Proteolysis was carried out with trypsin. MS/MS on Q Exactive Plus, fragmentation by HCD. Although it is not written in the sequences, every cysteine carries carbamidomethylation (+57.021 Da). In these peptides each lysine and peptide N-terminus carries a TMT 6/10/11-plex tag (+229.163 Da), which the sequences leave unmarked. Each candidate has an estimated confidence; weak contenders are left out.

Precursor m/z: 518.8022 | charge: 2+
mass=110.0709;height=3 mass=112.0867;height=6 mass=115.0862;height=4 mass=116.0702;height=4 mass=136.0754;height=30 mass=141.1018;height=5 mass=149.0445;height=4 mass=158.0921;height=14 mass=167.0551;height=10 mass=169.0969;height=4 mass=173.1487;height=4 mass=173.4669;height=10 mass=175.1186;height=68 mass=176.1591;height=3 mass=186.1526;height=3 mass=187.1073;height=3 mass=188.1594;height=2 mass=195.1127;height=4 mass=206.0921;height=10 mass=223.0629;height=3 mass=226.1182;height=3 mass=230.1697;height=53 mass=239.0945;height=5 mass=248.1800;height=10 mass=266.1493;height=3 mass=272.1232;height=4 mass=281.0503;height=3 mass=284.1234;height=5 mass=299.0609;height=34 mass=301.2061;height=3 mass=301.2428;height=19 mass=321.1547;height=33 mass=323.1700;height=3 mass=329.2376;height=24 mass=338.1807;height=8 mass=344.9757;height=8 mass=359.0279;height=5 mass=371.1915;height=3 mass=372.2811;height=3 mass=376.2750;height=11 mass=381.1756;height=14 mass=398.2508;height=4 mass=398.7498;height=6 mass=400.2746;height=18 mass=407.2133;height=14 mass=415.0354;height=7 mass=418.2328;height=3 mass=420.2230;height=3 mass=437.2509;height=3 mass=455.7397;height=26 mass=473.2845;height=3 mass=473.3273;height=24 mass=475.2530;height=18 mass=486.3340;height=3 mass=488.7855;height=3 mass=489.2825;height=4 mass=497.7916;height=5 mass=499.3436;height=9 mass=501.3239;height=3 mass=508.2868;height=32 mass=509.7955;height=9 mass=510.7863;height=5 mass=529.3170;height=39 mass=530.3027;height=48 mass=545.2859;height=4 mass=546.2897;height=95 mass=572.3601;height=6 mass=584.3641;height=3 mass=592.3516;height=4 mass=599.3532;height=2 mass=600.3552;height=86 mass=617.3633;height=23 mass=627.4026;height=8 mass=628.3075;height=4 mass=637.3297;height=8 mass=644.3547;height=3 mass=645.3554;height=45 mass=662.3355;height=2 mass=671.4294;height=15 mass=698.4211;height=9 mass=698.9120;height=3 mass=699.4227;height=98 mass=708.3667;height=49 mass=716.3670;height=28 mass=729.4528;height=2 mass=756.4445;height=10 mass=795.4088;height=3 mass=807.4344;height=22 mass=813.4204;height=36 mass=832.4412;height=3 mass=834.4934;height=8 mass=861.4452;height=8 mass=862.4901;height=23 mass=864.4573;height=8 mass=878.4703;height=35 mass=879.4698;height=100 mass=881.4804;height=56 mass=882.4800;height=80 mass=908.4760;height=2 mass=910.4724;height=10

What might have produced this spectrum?
#1 VAEAVYR 99%

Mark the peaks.
b5 = 699.42, b4 = 600.36, y1 = 175.12, cleaved tag = 230.17, y6 = 708.37, b3 = 529.32, y2-NH3 = 321.15, y4 = 508.29, imm Y = 136.08, b1 = 329.24, b6 = 862.49, a1 = 301.24, b2 = 400.27, a5 = 671.43, y1-NH3 = 158.09, p-H2O 2+ = 509.80, y2 = 338.18, a6 = 834.49, y5 = 637.33, imm R-NH3 = 112.09, a4 = 572.36, AEA internal = 272.12, a3 = 501.32, y3 = 437.25, y3-NH3 = 420.22, a2 = 372.28, AEAV internal = 371.19